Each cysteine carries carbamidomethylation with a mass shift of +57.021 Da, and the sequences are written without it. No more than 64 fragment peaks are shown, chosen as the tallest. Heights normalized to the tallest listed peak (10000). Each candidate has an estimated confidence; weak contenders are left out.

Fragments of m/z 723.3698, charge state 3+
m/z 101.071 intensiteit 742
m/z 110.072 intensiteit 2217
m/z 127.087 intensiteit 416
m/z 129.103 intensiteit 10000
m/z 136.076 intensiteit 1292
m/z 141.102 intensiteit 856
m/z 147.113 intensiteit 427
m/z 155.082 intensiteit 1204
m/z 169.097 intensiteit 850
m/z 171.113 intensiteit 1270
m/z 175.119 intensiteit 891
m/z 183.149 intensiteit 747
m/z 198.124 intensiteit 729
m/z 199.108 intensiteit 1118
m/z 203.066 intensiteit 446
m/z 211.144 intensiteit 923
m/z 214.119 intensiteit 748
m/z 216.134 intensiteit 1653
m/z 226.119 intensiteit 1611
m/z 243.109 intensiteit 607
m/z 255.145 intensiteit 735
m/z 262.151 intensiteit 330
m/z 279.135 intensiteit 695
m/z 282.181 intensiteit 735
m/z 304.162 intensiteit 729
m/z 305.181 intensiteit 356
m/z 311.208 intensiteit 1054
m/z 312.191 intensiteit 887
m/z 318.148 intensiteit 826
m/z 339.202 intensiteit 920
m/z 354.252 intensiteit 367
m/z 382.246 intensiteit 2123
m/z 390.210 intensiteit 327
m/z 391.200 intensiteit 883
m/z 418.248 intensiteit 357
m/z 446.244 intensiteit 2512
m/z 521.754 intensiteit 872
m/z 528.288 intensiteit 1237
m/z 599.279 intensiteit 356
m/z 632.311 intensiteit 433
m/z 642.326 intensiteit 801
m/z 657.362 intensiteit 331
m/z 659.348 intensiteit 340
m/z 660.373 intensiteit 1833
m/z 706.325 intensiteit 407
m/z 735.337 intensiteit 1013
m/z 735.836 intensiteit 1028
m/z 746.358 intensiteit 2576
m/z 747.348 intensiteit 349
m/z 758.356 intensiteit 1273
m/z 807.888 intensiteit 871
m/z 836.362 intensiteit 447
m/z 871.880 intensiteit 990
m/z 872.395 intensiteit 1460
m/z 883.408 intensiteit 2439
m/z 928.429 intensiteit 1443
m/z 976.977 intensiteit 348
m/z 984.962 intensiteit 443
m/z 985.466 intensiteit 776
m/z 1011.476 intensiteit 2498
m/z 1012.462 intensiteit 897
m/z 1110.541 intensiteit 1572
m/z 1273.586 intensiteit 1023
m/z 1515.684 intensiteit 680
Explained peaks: y1+ +R = 175.119 | y2+ +S = 262.151 | y3+ +Q = 390.210 | y5+ +QN = 632.311 | y6+ +N = 746.358 | y7+ +H = 883.408 | y8+ +Q = 1011.476 | y9+ +V = 1110.541 | y12++ +NQY = 758.356 | y13++ +V = 807.888 | y17++ = 976.977 | b2+ +SK = 216.134 | b2-H2O+ = 198.124 | b2-NH3+ = 199.108 | b3-H2O+ = 255.145 | int(GPA) = 226.119 | int(PAL) = 282.181 | int(GPAL) = 339.202 | int(QYV) = 391.200 | immonium Q = 101.071 | immonium H = 110.072 | immonium Y = 136.076
Call: SKGPALVNQYVQHNQNQSR
How sure: secure, 99%
Modified residues: none
Elemental formula: C91H146N32O30
Error: -0.3 ppm
Cleavages seen: 11 of 18
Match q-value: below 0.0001
From protein: SOM1 protein (NCU05791, V5IKI4)
Protein positions: 166-184
Taxon: Neurospora crassa
Precursor neutral mass: 2167.088 Da
Order not shown by the fragments: S1-K2, G3-L6, N8-Y10, Q15-N16

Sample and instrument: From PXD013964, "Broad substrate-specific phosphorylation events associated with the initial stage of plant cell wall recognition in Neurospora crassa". This sample is of Neurospora crassa origin. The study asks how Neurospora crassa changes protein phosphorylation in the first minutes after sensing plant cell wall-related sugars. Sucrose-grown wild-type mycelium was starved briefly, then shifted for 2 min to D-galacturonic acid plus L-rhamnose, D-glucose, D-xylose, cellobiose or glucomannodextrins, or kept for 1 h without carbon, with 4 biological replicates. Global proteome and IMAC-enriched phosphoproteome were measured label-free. Sample details: strain: FGSC 2489; genotype: wild type; medium: Vogel's salts, pre-grown on 2% sucrose; treatment: D-galacturonic acid + L-rhamnose; dose: 1 mM each; time: 2 minute. Protein cleavage by trypsin. Instrument used: Q Exactive.